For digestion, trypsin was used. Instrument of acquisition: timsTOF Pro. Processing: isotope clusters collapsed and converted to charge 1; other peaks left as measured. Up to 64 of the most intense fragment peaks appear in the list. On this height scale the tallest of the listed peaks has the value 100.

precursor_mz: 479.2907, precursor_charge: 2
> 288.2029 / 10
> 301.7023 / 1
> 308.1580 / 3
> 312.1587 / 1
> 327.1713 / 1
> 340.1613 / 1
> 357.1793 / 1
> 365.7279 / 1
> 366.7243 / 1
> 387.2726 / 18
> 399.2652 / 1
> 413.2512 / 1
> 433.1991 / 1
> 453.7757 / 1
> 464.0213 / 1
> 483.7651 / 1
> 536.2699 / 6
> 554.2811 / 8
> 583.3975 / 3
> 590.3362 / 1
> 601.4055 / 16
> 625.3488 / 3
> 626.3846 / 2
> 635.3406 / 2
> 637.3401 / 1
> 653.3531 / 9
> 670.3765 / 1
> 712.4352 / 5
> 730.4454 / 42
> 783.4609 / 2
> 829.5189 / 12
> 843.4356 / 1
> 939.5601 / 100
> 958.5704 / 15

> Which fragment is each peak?
288.2029 (y2), 357.1793 (b3), 365.7279 (y5 2+), 387.2726 (y3), 554.2811 (b4-NH3), 583.3975 (y4-H2O), 601.4055 (y4), 653.3531 (b5-NH3), 670.3765 (b5), 712.4352 (y5-H2O), 730.4454 (y5), 783.4609 (b6), 829.5189 (y6)

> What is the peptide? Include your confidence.
QVEK[hydroxyisobutyryl]VLR
Reliability: very likely, 90%
Could also be: n/a

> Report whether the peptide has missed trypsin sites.
There are none.

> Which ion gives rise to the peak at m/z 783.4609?
At m/z 783.4609 the ion is b6, which denotes the first 6 residues (QVEKVL), charge 1+.

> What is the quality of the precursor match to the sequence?
The m/z should be 479.2900 in theory, so the error is +1.4 ppm.

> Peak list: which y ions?
y2, y3, y4, y5 and y6.